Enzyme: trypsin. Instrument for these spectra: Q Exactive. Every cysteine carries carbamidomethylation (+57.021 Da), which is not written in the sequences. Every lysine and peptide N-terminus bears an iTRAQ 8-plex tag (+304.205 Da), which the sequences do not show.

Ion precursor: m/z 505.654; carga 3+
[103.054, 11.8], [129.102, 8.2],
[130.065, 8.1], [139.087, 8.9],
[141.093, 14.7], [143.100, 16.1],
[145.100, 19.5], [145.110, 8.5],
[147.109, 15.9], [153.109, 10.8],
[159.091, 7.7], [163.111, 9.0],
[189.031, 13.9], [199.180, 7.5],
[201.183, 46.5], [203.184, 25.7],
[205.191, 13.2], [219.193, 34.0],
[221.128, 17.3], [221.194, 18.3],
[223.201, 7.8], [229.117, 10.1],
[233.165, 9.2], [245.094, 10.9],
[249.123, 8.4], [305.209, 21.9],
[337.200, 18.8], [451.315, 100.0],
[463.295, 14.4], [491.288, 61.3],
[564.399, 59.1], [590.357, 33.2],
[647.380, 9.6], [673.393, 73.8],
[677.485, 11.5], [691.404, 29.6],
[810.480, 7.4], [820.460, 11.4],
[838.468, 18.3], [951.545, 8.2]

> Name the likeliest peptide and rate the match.
* WVTFLLK (near certain, 99%)

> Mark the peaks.
Imm-W 159.091, int. TF-CO 221.128, int. TF 249.123, whole tag 305.209, y1 451.315, a1 463.295, b1 491.288, y2 564.399, b2 590.357, b3-H2O 673.393, y3 677.485, b3 691.404, a4 810.480, b4-H2O 820.460, b4 838.468, b5 951.545

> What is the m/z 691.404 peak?
m/z 691.404: b3, the first 3 residues (WVT), charge 1+.

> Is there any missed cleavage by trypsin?
None.

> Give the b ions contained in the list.
b1, b2, b3, b4 and b5.

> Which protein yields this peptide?
Myoferlin (MYOF, Q9NZM1), residues 357 to 363.